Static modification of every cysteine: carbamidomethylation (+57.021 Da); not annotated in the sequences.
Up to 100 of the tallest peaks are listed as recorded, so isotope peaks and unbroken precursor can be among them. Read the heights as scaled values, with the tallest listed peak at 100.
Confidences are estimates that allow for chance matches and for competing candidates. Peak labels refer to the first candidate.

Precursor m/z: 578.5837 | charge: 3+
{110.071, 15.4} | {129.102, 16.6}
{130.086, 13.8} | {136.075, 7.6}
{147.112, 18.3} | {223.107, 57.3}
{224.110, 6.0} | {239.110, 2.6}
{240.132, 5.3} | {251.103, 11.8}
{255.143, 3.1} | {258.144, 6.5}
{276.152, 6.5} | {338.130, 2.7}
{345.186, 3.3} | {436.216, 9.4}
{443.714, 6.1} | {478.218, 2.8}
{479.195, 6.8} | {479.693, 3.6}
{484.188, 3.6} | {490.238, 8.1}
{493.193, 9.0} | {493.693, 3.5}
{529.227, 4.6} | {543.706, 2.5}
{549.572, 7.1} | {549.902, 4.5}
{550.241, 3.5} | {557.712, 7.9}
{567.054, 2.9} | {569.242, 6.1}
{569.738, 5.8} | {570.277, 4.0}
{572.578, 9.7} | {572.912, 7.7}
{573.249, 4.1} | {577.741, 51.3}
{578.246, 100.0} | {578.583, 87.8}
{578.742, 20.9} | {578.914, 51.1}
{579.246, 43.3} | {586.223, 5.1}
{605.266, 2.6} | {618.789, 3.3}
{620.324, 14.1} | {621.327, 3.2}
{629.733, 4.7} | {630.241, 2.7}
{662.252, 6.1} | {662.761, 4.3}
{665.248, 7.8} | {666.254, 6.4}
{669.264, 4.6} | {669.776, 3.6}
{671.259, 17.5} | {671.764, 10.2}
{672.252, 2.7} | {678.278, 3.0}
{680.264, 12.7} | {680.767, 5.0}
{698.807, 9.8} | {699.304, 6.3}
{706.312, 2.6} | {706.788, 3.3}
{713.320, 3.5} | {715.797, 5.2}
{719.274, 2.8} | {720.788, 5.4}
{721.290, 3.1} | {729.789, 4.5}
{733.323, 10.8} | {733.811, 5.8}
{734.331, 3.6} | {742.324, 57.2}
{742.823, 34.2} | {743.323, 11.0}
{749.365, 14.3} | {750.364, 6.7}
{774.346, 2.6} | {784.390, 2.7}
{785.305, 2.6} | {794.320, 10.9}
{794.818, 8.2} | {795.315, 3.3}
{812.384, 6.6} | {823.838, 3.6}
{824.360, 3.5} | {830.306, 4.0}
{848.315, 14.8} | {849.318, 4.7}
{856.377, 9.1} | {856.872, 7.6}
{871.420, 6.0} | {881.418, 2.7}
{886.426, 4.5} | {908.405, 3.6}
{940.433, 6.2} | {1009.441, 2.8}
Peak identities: -
Top candidate: unknown

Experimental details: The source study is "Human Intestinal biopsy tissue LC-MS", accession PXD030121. The sample under study is from Homo sapiens. Proteomic analysis of colon biopsy tissue from ulcerative colitis patients, comparing responders and non-responders to infliximab, and severe versus mild disease without infliximab history. The aim is to identify candidate drug targets and predictors of non-response to infliximab. Recorded for this sample: material: colon biopsy tissue; clinical group: severe ulcerative colitis; treatment: none (no infliximab history). Digestion of the proteins employed trypsin. The instrument was Orbitrap Exploris 480, and the fragmentation method was HCD.